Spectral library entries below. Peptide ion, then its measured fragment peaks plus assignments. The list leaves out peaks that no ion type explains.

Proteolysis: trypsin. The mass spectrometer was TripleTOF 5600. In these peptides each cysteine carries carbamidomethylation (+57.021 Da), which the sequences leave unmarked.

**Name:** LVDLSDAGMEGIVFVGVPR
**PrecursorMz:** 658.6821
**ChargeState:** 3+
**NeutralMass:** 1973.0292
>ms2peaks
120.081: 17 F immonium,
175.117: 12 y1,
185.164: 8 a2,
219.150: 22 internal-VF-CO,
247.145: 17 internal-VF,
255.146: 19 y2-NH3,
272.173: 49 y2,
328.196: 11 b3,
371.241: 22 y3,
428.265: 50 y4,
527.332: 45 y5,
674.398: 100 y6,
714.358: 12 b7,
771.373: 12 b8,
773.471: 80 y7,
902.408: 17 b9,
943.567: 23 y9,
1031.467: 9 b10,
1088.495: 10 b11,
1183.557: 17 b12-H2O,
1201.624: 16 b12,
1203.646: 9 y11,
1300.653: 24 b13,
1301.637: 15 b13 13C
END
Conf.: almost certain, 99%

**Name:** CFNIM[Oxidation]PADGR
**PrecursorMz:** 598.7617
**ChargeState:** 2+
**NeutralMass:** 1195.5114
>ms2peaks
133.041: 13 a1,
175.116: 4 y1,
232.141: 45 y2,
262.121: 4 internal-FN,
280.113: 63 a2,
284.122: 4 internal-PAD,
308.107: 22 b2,
330.136: 5 y3-NH3,
347.165: 7 y3,
358.175: 4 internal-IM[Oxidation]P,
375.171: 5 internal-NIM[Oxidation],
404.137: 5 b3-H2O,
405.124: 5 b3-NH3,
422.151: 34 b3,
498.235: 5 y5-NH3,
507.237: 7 a4,
515.258: 100 y5,
535.235: 17 b4,
589.767: 4 prec-H2O 2+,
590.254: 10 prec-NH3 2+,
662.298: 37 y6,
665.246: 5 b5-NH3,
711.381: 19 y7-CH4SO,
775.382: 14 y7,
825.433: 30 y8-CH4SO,
889.424: 22 y8
END
Conf.: almost certain, 99%

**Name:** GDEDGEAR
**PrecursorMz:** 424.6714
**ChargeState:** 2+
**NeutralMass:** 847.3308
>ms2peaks
102.053: 38 E immonium,
145.061: 19 a2,
173.054: 31 b2,
175.121: 27 y1,
217.084: 35 internal-DE-CO,
229.135: 21 y2-NH3,
245.075: 19 internal-DE,
246.158: 100 y2,
284.088: 19 b3-H2O,
302.100: 31 b3,
375.194: 15 y3,
415.657: 16 prec-H2O 2+,
417.124: 12 b4,
432.225: 96 y4,
547.255: 73 y5,
658.282: 40 y6-H2O,
676.283: 77 y6
END
Conf.: almost certain, 99%

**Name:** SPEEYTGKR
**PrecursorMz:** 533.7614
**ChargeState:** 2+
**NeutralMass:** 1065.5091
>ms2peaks
157.094: 8 a2,
175.115: 4 y1,
185.094: 4 b2,
199.105: 4 internal-PE-CO,
227.101: 8 internal-PE,
259.090: 4 internal-EE,
296.122: 7 b3-H2O,
314.140: 7 b3,
360.243: 4 y3,
432.710: 3 y7-H2O 2+,
443.178: 4 b4,
461.281: 12 y4,
490.245: 9 y8 2+,
624.345: 15 y5,
735.395: 3 y6-H2O,
736.372: 2 y6-NH3,
753.391: 17 y6,
864.449: 5 y7-H2O,
882.438: 22 y7,
892.427: 2 b8,
979.512: 3 y8,
1066.520: 100 prec
END
Conf.: almost certain, 99%